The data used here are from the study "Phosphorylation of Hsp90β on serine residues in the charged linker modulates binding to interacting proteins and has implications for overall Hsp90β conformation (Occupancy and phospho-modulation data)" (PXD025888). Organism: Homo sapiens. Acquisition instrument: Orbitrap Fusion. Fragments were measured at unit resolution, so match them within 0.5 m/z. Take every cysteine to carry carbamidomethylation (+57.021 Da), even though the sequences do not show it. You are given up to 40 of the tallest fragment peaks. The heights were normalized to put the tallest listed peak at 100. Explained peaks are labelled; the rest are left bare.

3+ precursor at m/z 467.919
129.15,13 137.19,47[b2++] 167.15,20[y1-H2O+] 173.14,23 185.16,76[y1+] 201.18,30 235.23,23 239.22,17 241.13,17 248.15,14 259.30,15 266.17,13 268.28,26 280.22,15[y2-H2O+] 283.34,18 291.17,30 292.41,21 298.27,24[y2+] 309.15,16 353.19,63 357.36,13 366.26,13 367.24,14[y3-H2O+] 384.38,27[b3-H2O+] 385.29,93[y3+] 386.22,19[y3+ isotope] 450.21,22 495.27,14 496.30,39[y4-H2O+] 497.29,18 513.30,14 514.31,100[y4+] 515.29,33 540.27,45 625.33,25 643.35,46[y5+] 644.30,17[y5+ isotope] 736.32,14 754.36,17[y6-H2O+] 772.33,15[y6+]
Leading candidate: K(+8.01)K(+8.01)ELDEEESIR(+10.01), very strong
Formula: C39[13C]18H98N8[15N]8O23 | Monoisotopic mass: 1400.7357 Da | Intensity explained: 51% | Cleavages seen: 7 of 10 | From protein: KIF-binding protein (KIFBP, Q96EK5) | Species: Homo sapiens